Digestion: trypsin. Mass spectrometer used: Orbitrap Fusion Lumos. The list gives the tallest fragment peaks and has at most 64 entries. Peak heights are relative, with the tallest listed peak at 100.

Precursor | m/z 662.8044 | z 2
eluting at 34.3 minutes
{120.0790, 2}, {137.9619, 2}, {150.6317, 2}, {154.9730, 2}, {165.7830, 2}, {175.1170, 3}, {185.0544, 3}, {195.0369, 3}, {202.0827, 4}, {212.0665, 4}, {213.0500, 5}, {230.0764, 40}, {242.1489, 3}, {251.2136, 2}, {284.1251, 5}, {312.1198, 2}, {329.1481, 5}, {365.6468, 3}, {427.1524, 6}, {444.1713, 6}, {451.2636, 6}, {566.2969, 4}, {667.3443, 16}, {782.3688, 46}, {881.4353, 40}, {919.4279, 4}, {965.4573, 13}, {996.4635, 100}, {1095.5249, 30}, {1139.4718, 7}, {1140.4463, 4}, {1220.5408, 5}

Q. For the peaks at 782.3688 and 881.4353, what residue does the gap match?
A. The spacing comes out at 99.0665. That corresponds to valine (V), residue mass 99.0684.

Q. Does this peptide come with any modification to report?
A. No.

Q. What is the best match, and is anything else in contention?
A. DNVDVDTDYIR
Match probability: 99%

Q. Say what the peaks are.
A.
m/z 175.1170: y1
m/z 451.2636: y3
m/z 566.2969: y4
m/z 667.3443: y5
m/z 782.3688: y6
m/z 881.4353: y7
m/z 996.4635: y8
m/z 1095.5249: y9
m/z 230.0764: b2
m/z 329.1481: b3
m/z 444.1713: b4
m/z 212.0665: b2-18
m/z 213.0500: b2-17
m/z 312.1198: b3-17
m/z 427.1524: b4-17
m/z 202.0827: a2

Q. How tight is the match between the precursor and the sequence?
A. The m/z calculates to 662.8044, so the error is 0.0 ppm.

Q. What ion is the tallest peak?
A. The signal at m/z 996.4635 is annotated y8: the last 8 residues (DVDTDYIR), charge 1+.